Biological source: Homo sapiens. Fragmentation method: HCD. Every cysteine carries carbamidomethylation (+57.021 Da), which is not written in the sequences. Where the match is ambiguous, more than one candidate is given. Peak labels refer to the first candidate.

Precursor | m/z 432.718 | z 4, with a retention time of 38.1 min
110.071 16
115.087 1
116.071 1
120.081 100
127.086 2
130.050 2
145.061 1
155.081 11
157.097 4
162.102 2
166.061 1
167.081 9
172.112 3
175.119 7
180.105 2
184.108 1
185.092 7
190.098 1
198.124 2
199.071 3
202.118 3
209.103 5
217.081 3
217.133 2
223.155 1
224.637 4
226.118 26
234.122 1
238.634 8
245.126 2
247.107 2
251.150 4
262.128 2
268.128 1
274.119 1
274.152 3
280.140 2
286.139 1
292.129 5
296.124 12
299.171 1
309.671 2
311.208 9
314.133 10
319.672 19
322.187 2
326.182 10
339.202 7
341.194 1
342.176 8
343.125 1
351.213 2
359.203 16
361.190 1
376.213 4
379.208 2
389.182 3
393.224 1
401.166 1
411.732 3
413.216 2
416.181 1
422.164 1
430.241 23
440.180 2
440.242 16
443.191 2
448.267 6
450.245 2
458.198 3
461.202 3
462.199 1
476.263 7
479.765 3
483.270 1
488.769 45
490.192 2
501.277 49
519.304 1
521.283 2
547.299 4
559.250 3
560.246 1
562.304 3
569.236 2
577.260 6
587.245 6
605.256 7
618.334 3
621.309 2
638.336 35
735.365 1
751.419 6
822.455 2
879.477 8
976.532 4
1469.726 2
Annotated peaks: immonium H 110.07 | immonium F 120.08 | PG-CO internal 127.09 | b2 145.06 | PG internal 155.08 | PS-CO internal 157.10 | PS-H2O internal 167.08 | y1 175.12 | y3++ 180.11 | PS internal 185.09 | SE-H2O internal 199.07 | HA internal 209.10 | SE internal 217.08 | LH-CO internal 223.16 | PGA internal 226.12 | y2-NH3 245.13 | LH internal 251.15 | b3-H2O 274.12 | HAA internal 280.14 | b3 292.13 | PSE-H2O internal 296.12 | PSE internal 314.13 | y6++ 319.67 | ALH internal 322.19 | y10+++ 326.18 | PGAL internal 339.20 | y3-H2O 341.19 | y3-NH3 342.18 | y3 359.20 | y7++ 376.21 | GALH internal 379.21 | b4 389.18 | ALHA internal 393.22 | y8++ 411.73 | y4-NH3 413.22 | y4 430.24 | y9++ 440.24 | b5-H2O 458.20 | FPSE internal 461.20 | PGALH internal 476.26 | y10-H2O++ 479.77 | y5-H2O 483.27 | y10++ 488.77 | y5 501.28 | PGALHA internal 547.30 | y11++ 562.30 | a6 577.26 | b6-H2O 587.25 | b6 605.26 | y6-NH3 621.31 | y6 638.34 | y7 751.42 | y8 822.46 | y9 879.48 | y10 976.53
Possible identities:
  SGFPSEFPGALHAAPSR: 0.99
Mods: none | Monoisotopic mass: 1726.8427 Da | Explained intensity: 86% | Precursor neutral mass: 1726.843 Da